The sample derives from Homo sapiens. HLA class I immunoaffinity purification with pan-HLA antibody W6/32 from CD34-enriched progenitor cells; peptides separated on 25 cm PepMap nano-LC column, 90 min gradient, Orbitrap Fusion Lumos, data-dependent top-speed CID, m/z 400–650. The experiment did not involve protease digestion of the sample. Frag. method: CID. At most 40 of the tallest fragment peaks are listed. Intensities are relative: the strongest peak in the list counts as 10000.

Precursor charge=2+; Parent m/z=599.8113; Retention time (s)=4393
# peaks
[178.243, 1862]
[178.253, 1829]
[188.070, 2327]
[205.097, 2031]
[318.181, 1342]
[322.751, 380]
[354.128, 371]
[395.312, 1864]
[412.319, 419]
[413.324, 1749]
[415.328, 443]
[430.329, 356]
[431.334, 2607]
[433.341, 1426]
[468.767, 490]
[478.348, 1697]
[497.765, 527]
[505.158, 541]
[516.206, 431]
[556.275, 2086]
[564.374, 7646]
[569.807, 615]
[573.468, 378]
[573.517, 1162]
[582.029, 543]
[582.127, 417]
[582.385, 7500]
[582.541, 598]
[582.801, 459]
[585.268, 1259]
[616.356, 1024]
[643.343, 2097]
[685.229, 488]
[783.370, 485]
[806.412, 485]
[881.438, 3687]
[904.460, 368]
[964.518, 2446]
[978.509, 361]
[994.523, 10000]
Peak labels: 994.523: b8 | 881.438: b7 | 643.343: y5 | 556.275: b4 | 205.097: y1 | 318.181: y2 | 497.765: b8^2 | 806.412: y6
Proposed peptide: KTYYPEVLW (confident)
Modifications: none
Molecular formula: C60H83N11O15
Precursor mass error: +0.9 ppm
Matched intensity: 33%
Backbone bonds with an ion: 4 of 8
Protein: Zinc finger protein 516 (ZNF516, Q92618)
Organism: Homo sapiens
Neutral mass: 1197.608 Da
Order not shown by the fragments: K1-Y3, P5-V7